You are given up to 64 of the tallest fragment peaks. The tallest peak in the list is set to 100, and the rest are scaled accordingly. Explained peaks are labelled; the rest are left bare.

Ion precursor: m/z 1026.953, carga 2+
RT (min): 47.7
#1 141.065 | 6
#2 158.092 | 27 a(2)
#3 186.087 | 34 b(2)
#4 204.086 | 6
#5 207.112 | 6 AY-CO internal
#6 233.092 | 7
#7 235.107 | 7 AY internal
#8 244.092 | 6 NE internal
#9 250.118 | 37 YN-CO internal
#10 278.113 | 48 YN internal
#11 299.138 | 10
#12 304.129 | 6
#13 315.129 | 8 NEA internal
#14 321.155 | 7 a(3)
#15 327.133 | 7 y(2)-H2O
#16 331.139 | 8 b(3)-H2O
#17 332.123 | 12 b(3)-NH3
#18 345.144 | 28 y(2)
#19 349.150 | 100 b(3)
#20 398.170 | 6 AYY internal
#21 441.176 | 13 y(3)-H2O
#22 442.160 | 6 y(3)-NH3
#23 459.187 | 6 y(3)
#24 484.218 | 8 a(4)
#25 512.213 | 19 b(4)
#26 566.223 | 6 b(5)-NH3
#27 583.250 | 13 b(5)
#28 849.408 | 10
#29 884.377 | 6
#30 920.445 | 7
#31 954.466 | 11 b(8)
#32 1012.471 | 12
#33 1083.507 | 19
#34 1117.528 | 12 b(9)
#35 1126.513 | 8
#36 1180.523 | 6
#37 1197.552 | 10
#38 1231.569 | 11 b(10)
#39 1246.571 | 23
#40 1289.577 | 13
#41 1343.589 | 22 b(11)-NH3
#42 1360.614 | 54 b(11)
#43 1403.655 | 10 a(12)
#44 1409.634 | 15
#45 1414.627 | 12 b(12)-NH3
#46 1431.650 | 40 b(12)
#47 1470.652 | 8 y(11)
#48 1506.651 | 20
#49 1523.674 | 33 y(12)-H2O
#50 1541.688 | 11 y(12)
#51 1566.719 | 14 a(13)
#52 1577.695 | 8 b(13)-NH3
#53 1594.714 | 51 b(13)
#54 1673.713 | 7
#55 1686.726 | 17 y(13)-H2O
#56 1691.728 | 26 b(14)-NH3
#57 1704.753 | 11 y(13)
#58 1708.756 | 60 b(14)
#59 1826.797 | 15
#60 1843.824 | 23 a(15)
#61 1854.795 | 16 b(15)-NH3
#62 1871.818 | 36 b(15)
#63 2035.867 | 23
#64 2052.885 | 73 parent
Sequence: NAYYAKKDYNEAYNYY [firm]
Bonds covered: 12 of 15
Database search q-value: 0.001
Taxon: Homo sapiens
Precursor neutral mass: 2051.891 Da
Order taken from the database: N1-A2, K6-D8

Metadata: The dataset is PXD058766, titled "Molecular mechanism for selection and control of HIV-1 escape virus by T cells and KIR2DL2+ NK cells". The study's record names Homo sapiens and Human immunodeficiency virus 1. Experimental condition: strain: CD4.221-C*12:02; material: B lymphoblastoid cells; treatment: HIV-1 NL4-3 infection; genotype: virus wild type; time: 3 days post infection; extract: HLA class I peptides (W6/32 immunoprecipitation); fraction: odd fraction pool. Note that the peptides were measured with no protease digestion. The instrument used was Q Exactive HF.